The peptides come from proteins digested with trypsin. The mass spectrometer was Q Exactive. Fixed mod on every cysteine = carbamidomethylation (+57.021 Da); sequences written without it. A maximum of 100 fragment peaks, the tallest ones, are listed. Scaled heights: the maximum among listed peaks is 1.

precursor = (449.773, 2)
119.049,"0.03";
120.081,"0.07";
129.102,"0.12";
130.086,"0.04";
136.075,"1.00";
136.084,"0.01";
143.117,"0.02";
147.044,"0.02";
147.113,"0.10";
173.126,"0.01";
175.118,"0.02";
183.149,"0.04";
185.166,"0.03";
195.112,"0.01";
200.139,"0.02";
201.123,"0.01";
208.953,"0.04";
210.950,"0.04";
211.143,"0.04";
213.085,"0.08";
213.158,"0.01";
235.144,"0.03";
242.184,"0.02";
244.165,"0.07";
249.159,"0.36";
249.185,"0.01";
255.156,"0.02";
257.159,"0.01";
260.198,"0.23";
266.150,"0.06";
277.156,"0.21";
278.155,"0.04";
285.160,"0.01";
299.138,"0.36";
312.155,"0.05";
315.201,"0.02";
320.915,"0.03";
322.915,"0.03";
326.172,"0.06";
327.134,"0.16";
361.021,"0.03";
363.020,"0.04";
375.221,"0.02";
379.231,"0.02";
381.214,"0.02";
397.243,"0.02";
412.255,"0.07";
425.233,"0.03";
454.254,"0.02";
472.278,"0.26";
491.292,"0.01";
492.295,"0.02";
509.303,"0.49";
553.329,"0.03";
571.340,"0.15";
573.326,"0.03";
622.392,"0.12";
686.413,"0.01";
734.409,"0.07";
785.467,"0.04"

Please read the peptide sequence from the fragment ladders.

The neutral mass calculated from the precursor m/z 449.773 and charge 2+ is 897.531 Da.

Starting from water plus a proton (19.018), the y series reads from the C-terminus:
y1 147.113: +128.095 = K
y2 244.165: +97.052 = P
y3 315.201: +71.036 = A
y4 412.255: +97.054 = P
y5 509.303: +97.048 = P
y6 622.392: +113.089 = L/I
y7 785.467: +163.075 = Y
How far from the last y ion to MH+? 113.07 = L/I

The match is LYIPPAPK (calculated mass 897.532 Da). Telling L from I takes more than these masses.

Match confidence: 0.99
Identified fragments:
m/z 136.075: immonium Y
m/z 509.303: y5
m/z 249.159: a2
m/z 277.156: b2
m/z 622.392: y6
m/z 129.102: y1-H2O
m/z 147.113: y1
m/z 244.165: y2
m/z 412.255: y4
m/z 266.150: internal-PPA
m/z 183.149: internal-IP-CO
m/z 785.467: y7
m/z 211.143: internal-IP
m/z 130.086: y1-NH3
m/z 379.231: internal-IPPA
m/z 315.201: y3
m/z 255.156: y5++
m/z 195.112: internal-PP